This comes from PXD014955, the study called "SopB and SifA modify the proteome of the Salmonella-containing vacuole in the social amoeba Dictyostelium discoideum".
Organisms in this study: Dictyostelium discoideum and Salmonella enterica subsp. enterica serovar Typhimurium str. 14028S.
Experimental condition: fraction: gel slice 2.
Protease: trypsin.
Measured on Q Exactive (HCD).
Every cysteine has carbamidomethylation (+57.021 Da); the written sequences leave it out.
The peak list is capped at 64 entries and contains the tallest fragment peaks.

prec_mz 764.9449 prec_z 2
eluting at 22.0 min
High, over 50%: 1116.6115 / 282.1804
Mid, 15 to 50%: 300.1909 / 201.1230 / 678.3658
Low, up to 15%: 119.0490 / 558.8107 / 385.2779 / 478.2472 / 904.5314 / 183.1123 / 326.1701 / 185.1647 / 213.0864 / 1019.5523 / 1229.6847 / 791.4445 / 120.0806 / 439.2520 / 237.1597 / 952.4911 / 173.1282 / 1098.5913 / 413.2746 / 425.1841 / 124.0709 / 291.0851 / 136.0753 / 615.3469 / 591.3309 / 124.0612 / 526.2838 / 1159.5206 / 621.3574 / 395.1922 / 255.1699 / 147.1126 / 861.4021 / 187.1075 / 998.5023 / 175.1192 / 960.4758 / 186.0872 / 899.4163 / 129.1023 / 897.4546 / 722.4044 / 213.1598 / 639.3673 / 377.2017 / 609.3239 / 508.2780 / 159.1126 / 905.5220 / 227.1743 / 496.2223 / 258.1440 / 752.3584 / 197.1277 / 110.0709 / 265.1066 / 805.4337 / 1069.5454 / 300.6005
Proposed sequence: ISVIPDLLSLTTEK
Estimated confidence: firm
Also possible: none
Mods: none
Elemental formula: C69H121N15O23
Monoisotopic mass: 1527.8760 Da
Precursor error: -0.5 ppm
Share of listed intensity explained: 83%
Bond coverage: 11 of 13
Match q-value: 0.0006
Protein match: DOCK family protein (zizB, Q54CA8)
Location: 121-134
Species: Dictyostelium discoideum
Observed mass: 1527.875 Da
Order taken from the database: I1-S2, T12-E13
What each peak is: y(1)+ = 147.1126, y(3)+ = 377.2017, y(4)+ = 478.2472, y(5)+ = 591.3309, y(6)+ = 678.3658, y(7)+ = 791.4445, y(8)+ = 904.5314, y(9)+ = 1019.5523, y(10)+ = 1116.6115, y(10)++ = 558.8107, y(11)+ = 1229.6847, y(11)++ = 615.3469, b(2)+ = 201.1230, b(3)+ = 300.1909, b(4)+ = 413.2746, y(1)-H2O+ = 129.1023, y(2)-H2O+ = 258.1440, y(10)-H2O+ = 1098.5913, b(2)-H2O+ = 183.1123, b(3)-H2O+ = 282.1804, a(2)+ = 173.1282, a(4)+ = 385.2779, int(SV-CO) = 159.1126, int(VI-CO) = 185.1647, int(SV) = 187.1075, int(PD) = 213.0864, int(VI) = 213.1598, int(LL) = 227.1743, int(IPD) = 326.1701, int(IPDL) = 439.2520, int(PDLLS) = 526.2838, int(PDLLSL) = 639.3673